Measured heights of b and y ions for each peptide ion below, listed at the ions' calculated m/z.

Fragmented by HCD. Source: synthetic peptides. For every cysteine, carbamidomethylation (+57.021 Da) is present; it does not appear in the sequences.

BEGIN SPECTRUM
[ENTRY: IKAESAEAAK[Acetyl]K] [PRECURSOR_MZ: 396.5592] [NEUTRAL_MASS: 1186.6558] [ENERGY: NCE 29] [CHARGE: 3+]
147.113 / 170 [y1]
194.631 / 40 [y3++]
230.150 / 110 [y4++]
242.186 / 60 [b2]
265.153 / 30 [b5++]
300.671 / 20 [b6++]
313.223 / 30 [b3]
317.218 / 639 [y2]
388.255 / 729 [y3]
459.293 / 999 [y4]
529.298 / 140 [b5]
537.793 / 110 [y10++]
588.335 / 440 [y5]
600.335 / 200 [b6]
659.372 / 50 [y6]
729.378 / 90 [b7]
746.404 / 40 [y7]
946.484 / 30 [y9]
END SPECTRUM

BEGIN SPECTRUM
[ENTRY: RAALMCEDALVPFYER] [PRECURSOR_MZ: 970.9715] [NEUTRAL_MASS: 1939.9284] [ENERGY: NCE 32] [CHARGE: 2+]
175.119 / 720 [y1]
299.183 / 29 [b3]
304.162 / 44 [y2]
412.267 / 59 [b4]
474.207 / 59 [b8++]
509.726 / 59 [b9++]
543.307 / 73 [b5]
711.346 / 470 [y5]
810.414 / 88 [y6]
832.380 / 73 [b7]
923.499 / 73 [y7]
947.407 / 999 [b8]
994.536 / 940 [y8]
1018.444 / 176 [b9]
1109.563 / 162 [y9]
1131.529 / 235 [b10]
1230.597 / 529 [b11]
1238.605 / 59 [y10]
1398.636 / 103 [y11]
1474.718 / 73 [b13]
1529.676 / 59 [y12]
1637.781 / 29 [b14]
1642.760 / 44 [y13]
1713.797 / 73 [y14]
1766.824 / 118 [b15]
1784.835 / 118 [y15]
END SPECTRUM

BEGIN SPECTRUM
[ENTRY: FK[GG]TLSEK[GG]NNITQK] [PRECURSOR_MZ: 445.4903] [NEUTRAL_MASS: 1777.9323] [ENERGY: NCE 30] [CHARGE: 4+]
147.113 / 400 [y1]
275.171 / 160 [y2]
359.198 / 40 [y6++]
376.219 / 999 [y3]
390.214 / 220 [b2]
480.267 / 130 [y7++]
489.303 / 140 [y4]
491.261 / 240 [b3]
531.783 / 70 [b7++]
544.788 / 30 [y8++]
588.304 / 140 [y9++]
588.804 / 130 [b8++]
603.346 / 120 [y5]
604.345 / 110 [b4]
645.826 / 40 [b9++]
691.377 / 40 [b5]
717.389 / 130 [y6]
959.527 / 50 [y7]
END SPECTRUM

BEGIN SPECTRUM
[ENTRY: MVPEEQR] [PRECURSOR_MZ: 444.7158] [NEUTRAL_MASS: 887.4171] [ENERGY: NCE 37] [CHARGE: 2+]
175.119 / 250 [y1]
231.116 / 90 [b2]
303.178 / 400 [y2]
329.661 / 390 [y5++]
432.220 / 350 [y3]
561.263 / 639 [y4]
658.315 / 999 [y5]
END SPECTRUM

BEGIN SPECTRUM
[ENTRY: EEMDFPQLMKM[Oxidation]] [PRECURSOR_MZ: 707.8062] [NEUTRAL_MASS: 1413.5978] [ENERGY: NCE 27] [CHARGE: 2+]
166.053 / 500 [y1]
259.092 / 290 [b2]
294.148 / 260 [y2]
382.196 / 90 [y6++]
425.189 / 180 [y3]
455.730 / 60 [y7++]
505.160 / 90 [b4]
538.273 / 90 [y4]
578.764 / 50 [y9++]
652.228 / 70 [b5]
666.331 / 60 [y5]
763.384 / 999 [y6]
877.340 / 20 [b7]
910.453 / 200 [y7]
990.424 / 30 [b8]
1025.479 / 160 [y8]
1121.464 / 20 [b9]
1156.520 / 150 [y9]
END SPECTRUM

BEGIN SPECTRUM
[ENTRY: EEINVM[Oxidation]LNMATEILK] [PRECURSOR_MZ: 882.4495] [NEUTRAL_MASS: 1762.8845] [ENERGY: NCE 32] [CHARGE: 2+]
147.113 / 330 [y1]
259.092 / 999 [b2]
260.197 / 350 [y2]
372.177 / 180 [b3]
373.281 / 150 [y3]
486.219 / 200 [b4]
502.324 / 230 [y4]
585.288 / 200 [b5]
603.371 / 300 [y5]
674.408 / 390 [y6]
805.449 / 300 [y7]
919.492 / 799 [y8]
1032.576 / 829 [y9]
1179.611 / 879 [y10]
1278.680 / 290 [y11]
1392.723 / 390 [y12]
END SPECTRUM

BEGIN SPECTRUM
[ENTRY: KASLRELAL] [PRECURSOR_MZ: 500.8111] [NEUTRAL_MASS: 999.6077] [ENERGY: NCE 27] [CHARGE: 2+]
132.102 / 244 [y1]
200.139 / 167 [b2]
203.139 / 200 [y2]
287.171 / 22 [b3]
316.223 / 11 [y3]
343.203 / 33 [b6++]
399.745 / 311 [b7++]
400.255 / 122 [b4]
435.264 / 855 [b8++]
556.357 / 22 [b5]
601.367 / 67 [y5]
685.399 / 33 [b6]
714.451 / 78 [y6]
798.483 / 111 [b7]
801.483 / 800 [y7]
869.520 / 144 [b8]
872.520 / 999 [y8]
END SPECTRUM

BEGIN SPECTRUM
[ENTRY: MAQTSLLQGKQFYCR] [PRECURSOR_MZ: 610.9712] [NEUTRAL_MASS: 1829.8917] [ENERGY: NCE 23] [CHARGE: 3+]
175.119 / 10 [y1]
203.085 / 270 [b2]
331.143 / 180 [b3]
432.191 / 70 [b4]
479.732 / 70 [y7++]
498.213 / 20 [y3]
543.761 / 70 [y8++]
600.303 / 150 [y9++]
645.281 / 40 [y4]
656.845 / 110 [y10++]
700.361 / 380 [y11++]
750.885 / 999 [y12++]
773.340 / 70 [y5]
814.914 / 929 [y13++]
850.433 / 719 [y14++]
958.456 / 20 [y7]
1086.515 / 20 [y8]
END SPECTRUM

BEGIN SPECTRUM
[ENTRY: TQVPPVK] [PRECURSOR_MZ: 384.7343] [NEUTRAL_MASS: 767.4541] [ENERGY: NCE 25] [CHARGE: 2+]
147.113 / 90 [y1]
220.647 / 50 [y4++]
230.114 / 849 [b2]
246.181 / 20 [y2]
329.182 / 120 [b3]
334.211 / 30 [y6++]
343.234 / 140 [y3]
440.287 / 999 [y4]
523.287 / 10 [b5]
539.355 / 839 [y5]
667.414 / 50 [y6]
END SPECTRUM

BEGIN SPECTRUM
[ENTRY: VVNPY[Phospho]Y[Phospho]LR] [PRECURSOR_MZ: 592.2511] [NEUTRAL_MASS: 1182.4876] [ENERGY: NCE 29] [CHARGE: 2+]
175.119 / 40 [y1]
199.144 / 260 [b2]
288.203 / 20 [y2]
313.187 / 120 [b3]
436.161 / 999 [y5++]
493.183 / 390 [y6++]
531.233 / 30 [y3]
542.717 / 20 [y7++]
774.262 / 60 [y4]
871.315 / 819 [y5]
985.358 / 350 [y6]
1084.426 / 20 [y7]
END SPECTRUM

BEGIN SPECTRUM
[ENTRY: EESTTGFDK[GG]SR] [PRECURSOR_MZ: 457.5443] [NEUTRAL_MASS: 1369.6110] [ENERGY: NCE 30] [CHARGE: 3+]
175.119 / 100 [y1]
252.648 / 50 [y3++]
259.092 / 90 [b2]
262.151 / 509 [y2]
310.162 / 120 [y4++]
346.124 / 10 [b3]
383.696 / 380 [y5++]
412.206 / 260 [y6++]
462.730 / 480 [y7++]
504.289 / 460 [y3]
513.254 / 80 [y8++]
556.770 / 70 [y9++]
605.241 / 20 [b6]
619.316 / 999 [y4]
766.384 / 310 [y5]
823.406 / 529 [y6]
924.453 / 220 [y7]
1025.501 / 10 [y8]
END SPECTRUM